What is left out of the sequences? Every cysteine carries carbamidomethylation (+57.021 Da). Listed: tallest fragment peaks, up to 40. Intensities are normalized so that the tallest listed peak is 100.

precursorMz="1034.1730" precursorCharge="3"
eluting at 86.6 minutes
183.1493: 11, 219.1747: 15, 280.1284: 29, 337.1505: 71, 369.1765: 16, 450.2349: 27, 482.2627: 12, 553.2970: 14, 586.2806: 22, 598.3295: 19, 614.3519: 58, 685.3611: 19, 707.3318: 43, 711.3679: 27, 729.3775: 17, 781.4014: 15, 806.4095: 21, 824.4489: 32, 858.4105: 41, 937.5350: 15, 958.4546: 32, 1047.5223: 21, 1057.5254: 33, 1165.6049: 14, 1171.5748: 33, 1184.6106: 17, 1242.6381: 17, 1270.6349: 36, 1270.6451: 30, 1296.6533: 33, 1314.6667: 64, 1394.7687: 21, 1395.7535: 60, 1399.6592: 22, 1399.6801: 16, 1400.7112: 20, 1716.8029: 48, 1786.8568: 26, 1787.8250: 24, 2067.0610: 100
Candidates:
- DLRNVSTGDVNVEMNAAPGVDLTQLLNNM, 0.90
Calculated monoisotopic mass: 3099.4965 Da; Precursor error: +0.2 ppm; Source protein: Keratin, type I cytoskeletal 10 (KRT10, P13645); Position in protein: 293-321; Specificity: one end was not made by the enzyme; Residues whose order the peaks leave open: D1-V5, T7-D9, M14-A16, P18-M29
Annotation: 1314.6667 [y12] | 858.4105 [b16^2] | 1270.6349 [b12] | 1171.5748 [b11] | 1057.5254 [b10] | 1296.6533 [y12-H2O] | 958.4546 [b9] | 1786.8568 [b17] | 586.2806 [b11^2] | 598.3295 [b5] | 685.3611 [b6] | 1242.6381 [a12] | 369.1765 [int(PGVD)] | 1399.6801 [b13] | 482.2627 [int(PGVDL)]

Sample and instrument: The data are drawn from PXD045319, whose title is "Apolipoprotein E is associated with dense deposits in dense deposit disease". The sample comes from Homo sapiens. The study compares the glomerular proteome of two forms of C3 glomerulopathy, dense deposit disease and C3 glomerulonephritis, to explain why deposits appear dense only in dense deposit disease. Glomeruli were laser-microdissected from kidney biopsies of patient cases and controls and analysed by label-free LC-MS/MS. Experimental condition: material: laser-microdissected glomeruli (FFPE kidney biopsy); clinical group: C3 glomerulonephritis. Cleaved with trypsin.